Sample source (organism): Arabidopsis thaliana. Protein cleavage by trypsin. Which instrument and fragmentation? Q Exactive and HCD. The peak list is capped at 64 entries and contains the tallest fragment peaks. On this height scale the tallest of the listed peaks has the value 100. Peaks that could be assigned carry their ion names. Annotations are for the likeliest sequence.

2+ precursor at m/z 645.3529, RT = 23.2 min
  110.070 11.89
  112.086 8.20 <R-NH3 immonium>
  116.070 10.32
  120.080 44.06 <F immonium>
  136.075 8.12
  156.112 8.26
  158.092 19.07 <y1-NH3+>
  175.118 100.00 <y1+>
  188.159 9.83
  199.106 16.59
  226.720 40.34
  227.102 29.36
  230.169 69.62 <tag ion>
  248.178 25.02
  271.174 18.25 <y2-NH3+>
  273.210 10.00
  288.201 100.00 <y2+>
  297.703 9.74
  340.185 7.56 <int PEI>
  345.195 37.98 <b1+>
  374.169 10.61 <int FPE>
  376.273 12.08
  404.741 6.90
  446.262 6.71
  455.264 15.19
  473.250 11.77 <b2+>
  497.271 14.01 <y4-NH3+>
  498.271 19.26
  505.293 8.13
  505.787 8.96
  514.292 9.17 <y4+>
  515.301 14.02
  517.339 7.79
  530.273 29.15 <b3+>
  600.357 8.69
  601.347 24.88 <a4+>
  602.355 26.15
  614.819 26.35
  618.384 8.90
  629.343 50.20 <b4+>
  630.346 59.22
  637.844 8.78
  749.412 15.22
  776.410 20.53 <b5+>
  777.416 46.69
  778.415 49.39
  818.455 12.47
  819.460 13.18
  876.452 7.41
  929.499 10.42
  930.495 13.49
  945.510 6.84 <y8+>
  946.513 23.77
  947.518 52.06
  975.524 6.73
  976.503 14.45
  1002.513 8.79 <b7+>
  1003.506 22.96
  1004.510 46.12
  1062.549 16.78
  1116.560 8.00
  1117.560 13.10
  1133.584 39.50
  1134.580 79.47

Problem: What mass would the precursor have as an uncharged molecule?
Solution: It is 1288.691 Da, since (m/z − 1.00728) × 2 gives that value.

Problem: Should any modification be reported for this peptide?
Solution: Yes, the peptide carries a TMT 6/10/11-plex tag on the N-terminus.

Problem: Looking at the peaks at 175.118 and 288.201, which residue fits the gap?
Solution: The gap equals 113.083 and corresponds to leucine or isoleucine (L/I), which has a residue mass of 113.084.

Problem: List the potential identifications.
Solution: [+229.1629]-DQGVFPEIR
Assignment confidence: high, 99%

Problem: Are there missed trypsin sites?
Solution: The peptide contains none.

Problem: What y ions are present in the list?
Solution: y1, y2, y4 and y8.

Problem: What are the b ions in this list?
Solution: b1, b2, b3, b4, b5 and b7.

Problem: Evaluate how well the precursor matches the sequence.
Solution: The m/z should be 645.3562 in theory, so the error is -5.1 ppm.